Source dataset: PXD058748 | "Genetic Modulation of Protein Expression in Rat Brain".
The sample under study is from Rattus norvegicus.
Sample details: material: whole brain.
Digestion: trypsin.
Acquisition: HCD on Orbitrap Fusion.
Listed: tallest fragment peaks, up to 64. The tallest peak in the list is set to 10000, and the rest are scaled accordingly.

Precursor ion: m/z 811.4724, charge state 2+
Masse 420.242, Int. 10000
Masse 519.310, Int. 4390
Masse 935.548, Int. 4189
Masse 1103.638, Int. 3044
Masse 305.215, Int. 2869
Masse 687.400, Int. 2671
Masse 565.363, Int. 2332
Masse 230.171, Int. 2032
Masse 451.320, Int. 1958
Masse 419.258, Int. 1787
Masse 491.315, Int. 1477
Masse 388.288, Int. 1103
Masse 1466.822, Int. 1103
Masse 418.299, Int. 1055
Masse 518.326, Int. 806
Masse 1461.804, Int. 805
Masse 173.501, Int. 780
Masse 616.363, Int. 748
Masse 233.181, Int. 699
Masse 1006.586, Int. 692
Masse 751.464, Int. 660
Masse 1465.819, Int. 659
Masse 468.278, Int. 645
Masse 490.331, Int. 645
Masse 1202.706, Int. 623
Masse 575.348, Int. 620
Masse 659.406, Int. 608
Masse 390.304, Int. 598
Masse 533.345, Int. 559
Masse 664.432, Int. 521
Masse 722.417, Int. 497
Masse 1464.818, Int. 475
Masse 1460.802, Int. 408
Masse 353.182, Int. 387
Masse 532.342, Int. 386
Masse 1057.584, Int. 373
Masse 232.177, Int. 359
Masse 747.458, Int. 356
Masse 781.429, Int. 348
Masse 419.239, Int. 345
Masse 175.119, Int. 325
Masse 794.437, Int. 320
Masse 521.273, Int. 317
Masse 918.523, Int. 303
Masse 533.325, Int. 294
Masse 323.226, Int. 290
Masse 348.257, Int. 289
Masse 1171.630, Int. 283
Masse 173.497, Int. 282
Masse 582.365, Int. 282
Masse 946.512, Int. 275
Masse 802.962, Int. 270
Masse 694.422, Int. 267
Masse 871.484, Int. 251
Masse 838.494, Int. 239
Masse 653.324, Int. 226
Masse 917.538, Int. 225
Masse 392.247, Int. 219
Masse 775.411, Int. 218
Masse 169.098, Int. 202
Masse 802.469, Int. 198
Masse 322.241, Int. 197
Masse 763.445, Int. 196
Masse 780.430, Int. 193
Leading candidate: [+304.2071]-DVPAPSSVNK[+304.2071] (99%)
Chemical formula: C59[13C]14H122N14[15N]4O22 | Monoisotopic mass: 1620.9332 Da | Intensity explained: 66% | Backbone bonds with an ion: 9 of 9 | Observed mass: 1620.930 Da | Residues the ladder does not order: none
Fragment ions: int(PA) 169.098 | cleaved tag 305.215 | int(PAPS) 353.182 | a1+ 392.247 | b1+ 420.242 | y1+ 451.320 | y6++ 468.278 | a2+ 491.315 | b2+ 519.310 | y2+ 565.363 | b3+ 616.363 | a4+ 659.406 | y3+ 664.432 | b4+ 687.400 | y4+ 751.464 | prec-H2O++ 802.469 | prec-NH3++ 802.962 | y5+ 838.494 | b6+ 871.484 | y6-H2O+ 917.538 | y6-NH3+ 918.523 | y6+ 935.548 | y7+ 1006.586 | b8+ 1057.584 | y8+ 1103.638 | b9+ 1171.630 | y9+ 1202.706